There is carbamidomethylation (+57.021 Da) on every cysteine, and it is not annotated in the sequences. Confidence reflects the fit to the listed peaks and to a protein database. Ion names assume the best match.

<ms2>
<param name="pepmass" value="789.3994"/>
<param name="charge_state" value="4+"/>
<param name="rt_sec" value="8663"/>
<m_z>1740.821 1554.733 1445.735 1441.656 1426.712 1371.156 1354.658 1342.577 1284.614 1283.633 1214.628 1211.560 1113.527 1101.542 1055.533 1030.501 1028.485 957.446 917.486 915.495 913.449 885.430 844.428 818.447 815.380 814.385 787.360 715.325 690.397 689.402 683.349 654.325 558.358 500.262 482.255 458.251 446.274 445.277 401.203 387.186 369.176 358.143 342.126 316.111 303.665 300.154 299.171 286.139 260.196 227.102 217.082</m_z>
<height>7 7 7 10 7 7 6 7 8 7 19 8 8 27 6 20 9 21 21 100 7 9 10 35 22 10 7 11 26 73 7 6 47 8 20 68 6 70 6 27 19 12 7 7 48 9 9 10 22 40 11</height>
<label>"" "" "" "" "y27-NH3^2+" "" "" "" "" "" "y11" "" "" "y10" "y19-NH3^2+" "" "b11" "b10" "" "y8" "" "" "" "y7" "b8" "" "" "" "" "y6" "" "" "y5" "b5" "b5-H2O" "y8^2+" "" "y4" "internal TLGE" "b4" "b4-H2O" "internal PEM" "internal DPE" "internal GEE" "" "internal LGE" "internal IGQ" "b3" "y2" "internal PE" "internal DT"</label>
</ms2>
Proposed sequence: AVDTLGEEAAAVFDAHLMVLADPEMIGQIK
Chance of being right: 90%
Modified residues: none
Molecular formula: C139H224N34O45S2
Calculated mass: 3153.5726 Da
Cleavages seen: 14 of 29
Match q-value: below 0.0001
Protein match: Phosphoenolpyruvate-protein phosphotransferase (ptsI, P45595)
Neutral mass: 3153.568 Da
Order not shown by the fragments: A1-D3, G6-E8, V12-V19, A21-D22, G27-Q28, I29-K30

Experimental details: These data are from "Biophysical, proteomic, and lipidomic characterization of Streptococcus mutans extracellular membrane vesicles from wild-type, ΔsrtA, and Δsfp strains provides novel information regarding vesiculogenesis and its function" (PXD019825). Species: Streptococcus mutans serotype C. Bligh and Dyer protein extraction, trypsin/Lys-C digestion, nanoLC on C18 with a 260 min gradient, Q Exactive HF Orbitrap, label-free, data-dependent acquisition. The sample: material: cytoplasmic membrane; medium: Terleckyj defined medium; genotype: wild type. Protein cleavage by trypsin. Run on Q Exactive HF.